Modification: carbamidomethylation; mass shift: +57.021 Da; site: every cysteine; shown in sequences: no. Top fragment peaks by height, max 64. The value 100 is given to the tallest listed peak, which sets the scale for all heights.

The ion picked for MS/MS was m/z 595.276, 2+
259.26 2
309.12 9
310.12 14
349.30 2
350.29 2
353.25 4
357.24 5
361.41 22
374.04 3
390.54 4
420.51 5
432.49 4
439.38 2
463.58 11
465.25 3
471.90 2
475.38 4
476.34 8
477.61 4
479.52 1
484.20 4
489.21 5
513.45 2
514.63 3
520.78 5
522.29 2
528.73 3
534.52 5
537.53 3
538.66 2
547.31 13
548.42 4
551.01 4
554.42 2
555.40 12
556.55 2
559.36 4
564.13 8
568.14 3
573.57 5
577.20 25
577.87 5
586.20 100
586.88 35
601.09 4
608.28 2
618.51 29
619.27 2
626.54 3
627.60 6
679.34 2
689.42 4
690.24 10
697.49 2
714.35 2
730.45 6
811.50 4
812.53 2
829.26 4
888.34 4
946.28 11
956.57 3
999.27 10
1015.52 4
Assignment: QDGSLAAADGER
Certainty: almost certain, 99%
Alternative assignments: nothing close
PTMs: none
Formula: C46H76N16O21
Backbone bonds with an ion: 7 of 11
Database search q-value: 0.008
Measured neutral mass: 1188.537 Da
Matched peaks: 586.20 is precursor-H2O 2+, 618.51 is y6, 361.41 is y3, 310.12 is y6 2+, 547.31 is y5, 555.40 is b6-NH3, 946.28 is y10, 476.34 is y4, 1015.52 is b11, 689.42 is y7, 548.42 is y5 isotope, 811.50 is b9-H2O, 484.20 is b5-NH3, 697.49 is b8-NH3, 556.55 is b6-NH3 isotope, 554.42 is b6-H2O

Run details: Source species: Serendipita vermifera MAFF 305830. The sample: method: 2D LC-MS/MS, LTQ Orbitrap. Digestion: trypsin. Fragment masses are of low resolution, good to about 0.5 m/z.